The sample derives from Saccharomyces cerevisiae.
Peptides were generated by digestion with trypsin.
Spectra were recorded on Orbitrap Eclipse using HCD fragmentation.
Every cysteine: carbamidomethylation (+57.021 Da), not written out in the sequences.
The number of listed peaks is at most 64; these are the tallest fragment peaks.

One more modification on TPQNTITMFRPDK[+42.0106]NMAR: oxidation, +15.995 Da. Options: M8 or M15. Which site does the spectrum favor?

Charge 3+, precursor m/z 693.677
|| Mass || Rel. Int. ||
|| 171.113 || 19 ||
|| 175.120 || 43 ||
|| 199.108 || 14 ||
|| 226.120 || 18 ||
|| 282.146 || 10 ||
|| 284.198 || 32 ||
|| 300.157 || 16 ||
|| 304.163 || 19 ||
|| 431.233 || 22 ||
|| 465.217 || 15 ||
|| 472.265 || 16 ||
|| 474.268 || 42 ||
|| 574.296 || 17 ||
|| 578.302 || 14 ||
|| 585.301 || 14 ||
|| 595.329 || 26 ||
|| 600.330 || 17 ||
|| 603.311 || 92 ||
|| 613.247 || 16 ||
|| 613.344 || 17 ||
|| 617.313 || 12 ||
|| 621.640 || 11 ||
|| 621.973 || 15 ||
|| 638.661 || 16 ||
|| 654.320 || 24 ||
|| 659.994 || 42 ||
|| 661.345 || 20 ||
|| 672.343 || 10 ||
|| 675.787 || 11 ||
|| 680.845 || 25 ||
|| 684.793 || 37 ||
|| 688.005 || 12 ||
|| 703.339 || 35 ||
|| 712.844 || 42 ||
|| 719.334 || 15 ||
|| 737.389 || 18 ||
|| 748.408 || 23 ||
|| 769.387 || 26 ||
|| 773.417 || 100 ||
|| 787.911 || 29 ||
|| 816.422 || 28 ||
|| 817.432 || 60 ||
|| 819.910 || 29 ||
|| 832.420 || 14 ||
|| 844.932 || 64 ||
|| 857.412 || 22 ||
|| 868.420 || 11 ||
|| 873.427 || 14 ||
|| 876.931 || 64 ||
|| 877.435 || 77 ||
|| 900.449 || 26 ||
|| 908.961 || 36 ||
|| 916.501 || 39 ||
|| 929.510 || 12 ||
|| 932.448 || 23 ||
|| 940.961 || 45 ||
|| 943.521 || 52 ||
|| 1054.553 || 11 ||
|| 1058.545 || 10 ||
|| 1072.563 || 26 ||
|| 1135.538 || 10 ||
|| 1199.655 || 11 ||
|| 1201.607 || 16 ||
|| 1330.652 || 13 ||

The peptide is TPQNTITM[+15.9949]FRPDK[+42.0106]NMAR; the site is M8. Fits M8, not M15: y5 at 661.345 and y7 at 873.427.

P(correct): 99%
Identified fragments:
a2: 171.113
y1: 175.120
b2: 199.108
y16^3+: 659.994
y5: 661.345
prec-CH4SO^3+: 672.343
y11-CH4SO^2+: 680.845
prec-NH3^3+: 688.005
y11^2+: 712.844
y12-CH4SO^2+: 737.389
y12^2+: 769.387
y13-CH4SO^2+: 787.911
y13^2+: 819.910
y14-CH4SO^2+: 844.932
y14-NH3^2+: 868.420
y7: 873.427
y14^2+: 876.931
y14^2+ iso1: 877.435
y15-CH4SO^2+: 908.961
y15-NH3^2+: 932.448
y15^2+: 940.961